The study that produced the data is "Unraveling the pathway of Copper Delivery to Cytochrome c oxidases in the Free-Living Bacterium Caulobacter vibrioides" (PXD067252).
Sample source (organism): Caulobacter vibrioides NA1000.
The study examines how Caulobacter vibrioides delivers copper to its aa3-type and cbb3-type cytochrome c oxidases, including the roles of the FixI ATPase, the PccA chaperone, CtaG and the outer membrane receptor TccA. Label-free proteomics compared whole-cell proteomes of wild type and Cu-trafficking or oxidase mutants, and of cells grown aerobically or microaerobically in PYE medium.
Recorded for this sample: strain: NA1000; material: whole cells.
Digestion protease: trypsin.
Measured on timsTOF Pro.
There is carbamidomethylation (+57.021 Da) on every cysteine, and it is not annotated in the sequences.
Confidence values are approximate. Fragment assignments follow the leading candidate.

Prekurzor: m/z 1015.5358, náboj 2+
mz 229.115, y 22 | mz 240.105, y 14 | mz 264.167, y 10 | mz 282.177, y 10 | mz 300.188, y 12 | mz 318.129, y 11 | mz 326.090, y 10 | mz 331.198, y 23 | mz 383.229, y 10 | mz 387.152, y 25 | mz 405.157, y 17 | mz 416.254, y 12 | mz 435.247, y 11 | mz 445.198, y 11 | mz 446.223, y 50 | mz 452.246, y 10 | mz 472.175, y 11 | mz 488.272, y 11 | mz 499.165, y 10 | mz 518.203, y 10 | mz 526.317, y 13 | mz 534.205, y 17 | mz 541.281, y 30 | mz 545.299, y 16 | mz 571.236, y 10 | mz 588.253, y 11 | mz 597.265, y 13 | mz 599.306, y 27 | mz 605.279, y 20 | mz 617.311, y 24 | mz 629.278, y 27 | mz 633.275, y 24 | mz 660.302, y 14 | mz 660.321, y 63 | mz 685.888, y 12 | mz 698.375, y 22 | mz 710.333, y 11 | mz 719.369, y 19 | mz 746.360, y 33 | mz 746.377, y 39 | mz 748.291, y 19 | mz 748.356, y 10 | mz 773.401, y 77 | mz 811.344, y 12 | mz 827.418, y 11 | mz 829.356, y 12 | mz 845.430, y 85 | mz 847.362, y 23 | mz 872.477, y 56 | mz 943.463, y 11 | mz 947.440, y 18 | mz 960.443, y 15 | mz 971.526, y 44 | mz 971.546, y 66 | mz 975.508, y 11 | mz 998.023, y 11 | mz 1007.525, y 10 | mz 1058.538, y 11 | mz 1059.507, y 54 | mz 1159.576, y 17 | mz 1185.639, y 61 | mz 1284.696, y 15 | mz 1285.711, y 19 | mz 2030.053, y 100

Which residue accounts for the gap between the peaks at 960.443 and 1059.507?
Observed 99.064, residue mass 99.068, matched to valine (V).

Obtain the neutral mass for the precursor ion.
Neutral mass: 2029.057 Da; formula: (m/z − 1.00728) × 2.

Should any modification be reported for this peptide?
Yes (deamidation on Q6).

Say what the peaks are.
b3-18 at 282.177, b3 at 300.188, internal TSQ[Deamidated] at 318.129, y3 at 331.198, b4-18 at 383.229, y4 at 446.223, b5 at 488.272, y5 at 545.299, b6-18 at 599.306, b6 at 617.311, y6 at 660.321, y13-18(2+) at 698.375, b7 at 746.360, y7 at 773.401, b8-18 at 827.418, b8 at 845.430, y8 at 872.477, b9 at 960.443, y9 at 971.546, b10 at 1059.507, y11 at 1185.639, y12 at 1284.696, prec at 2030.053

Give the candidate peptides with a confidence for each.
IVSTSQ[Deamidated]EVDVVVLDVDPSK [confident]

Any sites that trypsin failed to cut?
None.

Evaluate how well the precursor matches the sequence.
The calculated m/z comes out at 1015.5306, for an error of +5.1 ppm.

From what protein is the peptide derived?
30S ribosomal protein S1 (CCNA_03702, A0A0H3CCW5), residues 331 to 349.

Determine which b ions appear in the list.
b3, b5, b6, b7, b8, b9 and b10.